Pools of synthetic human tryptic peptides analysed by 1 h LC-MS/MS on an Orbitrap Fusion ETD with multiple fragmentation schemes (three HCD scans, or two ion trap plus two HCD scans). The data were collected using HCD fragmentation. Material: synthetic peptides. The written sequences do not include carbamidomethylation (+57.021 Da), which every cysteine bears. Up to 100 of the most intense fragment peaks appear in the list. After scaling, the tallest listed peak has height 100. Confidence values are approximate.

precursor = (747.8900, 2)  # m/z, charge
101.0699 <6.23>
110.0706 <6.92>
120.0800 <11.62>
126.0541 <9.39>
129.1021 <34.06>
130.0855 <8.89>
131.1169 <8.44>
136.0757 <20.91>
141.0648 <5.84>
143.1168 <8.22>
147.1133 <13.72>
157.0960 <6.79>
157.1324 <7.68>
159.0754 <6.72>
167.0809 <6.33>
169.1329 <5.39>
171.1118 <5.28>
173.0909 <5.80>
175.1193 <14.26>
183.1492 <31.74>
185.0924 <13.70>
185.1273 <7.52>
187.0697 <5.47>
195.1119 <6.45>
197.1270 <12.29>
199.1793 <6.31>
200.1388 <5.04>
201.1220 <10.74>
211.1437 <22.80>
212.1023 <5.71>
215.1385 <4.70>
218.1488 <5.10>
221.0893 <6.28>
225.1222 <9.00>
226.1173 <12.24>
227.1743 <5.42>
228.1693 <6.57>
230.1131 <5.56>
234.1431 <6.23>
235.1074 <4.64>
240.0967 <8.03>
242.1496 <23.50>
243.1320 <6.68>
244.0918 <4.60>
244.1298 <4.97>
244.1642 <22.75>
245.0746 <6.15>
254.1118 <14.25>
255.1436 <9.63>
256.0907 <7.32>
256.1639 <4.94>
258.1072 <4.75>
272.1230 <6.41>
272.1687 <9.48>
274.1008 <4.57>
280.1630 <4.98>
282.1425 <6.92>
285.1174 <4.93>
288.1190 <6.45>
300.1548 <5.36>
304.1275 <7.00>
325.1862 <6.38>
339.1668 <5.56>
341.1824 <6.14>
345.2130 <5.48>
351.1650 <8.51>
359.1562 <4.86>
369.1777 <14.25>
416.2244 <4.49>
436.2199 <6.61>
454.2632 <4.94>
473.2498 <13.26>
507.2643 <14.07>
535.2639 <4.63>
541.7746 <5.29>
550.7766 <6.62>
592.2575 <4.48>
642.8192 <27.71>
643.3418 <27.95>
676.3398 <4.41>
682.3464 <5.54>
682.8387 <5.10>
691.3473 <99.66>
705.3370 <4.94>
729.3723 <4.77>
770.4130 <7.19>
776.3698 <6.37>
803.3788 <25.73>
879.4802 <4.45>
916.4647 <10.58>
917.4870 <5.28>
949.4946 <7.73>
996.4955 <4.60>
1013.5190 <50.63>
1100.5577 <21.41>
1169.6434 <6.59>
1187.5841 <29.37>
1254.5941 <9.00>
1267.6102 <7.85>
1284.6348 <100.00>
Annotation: 1284.6348 y13, 691.3473 y14++, 1013.5190 y10, 183.1492 a2, 1187.5841 y12, 643.3418 y7, 642.8192 y13++, 803.3788 y8, 211.1437 b2, 1100.5577 y11, 175.1193 y1, 254.1118 internal PSS-H2O, 369.1777 internal PPSS, 507.2643 y10++, 185.0924 internal PS, 473.2498 y5, 916.4647 y9, 255.1436 y2-NH3, 272.1687 y2, 143.1168 internal GL-CO, 1267.6102 y13-NH3, 282.1425 internal PPS, 157.0960 internal PS-CO, 550.7766 y11++, 195.1119 internal PP, 272.1230 internal PSS, 167.0809 internal PS-H2O, 682.3464 y14-H2O++, 541.7746 y11-H2O++, 171.1118 internal GL, 682.8387 y14-NH3++, 996.4955 y10-NH3, 416.2244 y4
Suggested sequence: IPPSSPLCGLGGSPR
Match probability: 99%
Chemical formula: C64H107N19O20S; Calculated mass: 1493.7660 Da; Error: -0.4 ppm; Matched intensity: 55%; Residues whose order the peaks leave open: G9-L10, G12-S13